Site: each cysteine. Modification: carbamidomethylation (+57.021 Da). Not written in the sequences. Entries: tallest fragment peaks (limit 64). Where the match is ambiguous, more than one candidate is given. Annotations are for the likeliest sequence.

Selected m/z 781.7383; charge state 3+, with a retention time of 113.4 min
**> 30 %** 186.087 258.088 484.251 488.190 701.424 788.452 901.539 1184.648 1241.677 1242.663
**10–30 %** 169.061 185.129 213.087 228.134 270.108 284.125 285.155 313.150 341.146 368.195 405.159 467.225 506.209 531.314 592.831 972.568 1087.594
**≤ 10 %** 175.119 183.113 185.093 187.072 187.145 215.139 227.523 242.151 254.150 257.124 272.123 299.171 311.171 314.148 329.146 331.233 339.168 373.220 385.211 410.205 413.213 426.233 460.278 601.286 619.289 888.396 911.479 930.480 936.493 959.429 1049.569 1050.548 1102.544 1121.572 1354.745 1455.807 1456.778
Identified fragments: y_3 at 331.233; y_4 at 460.278; y_5 at 531.314; y_7 at 701.424; y_8 at 788.452; y_9 at 901.539; y_10 at 972.568; y_11 at 1087.594; y_12 at 1184.648; y_12^2 at 592.831; y_13 at 1241.677; y_14 at 1354.745; y_15 at 1455.807; y_18^2 at 930.480; b_2 at 186.087; b_3 at 285.155; b_5 at 413.213; b_6 at 484.251; b_9 at 888.396; b_11 at 1102.544; b_2-NH3 at 169.061; b_6-NH3 at 467.225; internal-PD-CO at 185.093; internal-AL at 185.129; internal-DA at 187.072; internal-TI-CO at 187.145; internal-PD at 213.087; internal-TI at 215.139; internal-QV at 228.134; internal-GLA at 242.151; internal-GPD at 270.108; internal-AEA at 272.123; internal-PDA at 284.125; internal-VGAA at 299.171; internal-GPDA at 341.146; internal-LAEA at 385.211; internal-PCF at 405.159; internal-PCFT at 506.209; internal-PCFTI at 619.289
Candidate peptides: {"GQVGAAPCFTIGPDALSGLAEALK": "50%", "GQVGAAPCFTLGPDALSGLAEALK": "50%"}
Mass alone cannot separate the I and L versions.
Neutral mass: 2342.193 Da

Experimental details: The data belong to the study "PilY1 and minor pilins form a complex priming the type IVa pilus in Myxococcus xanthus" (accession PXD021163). Sample from Myxococcus xanthus DK 1622. Recorded for this sample: strain: DK1622 derivative. Protease for the digest: trypsin. Instrument for these spectra: Q Exactive.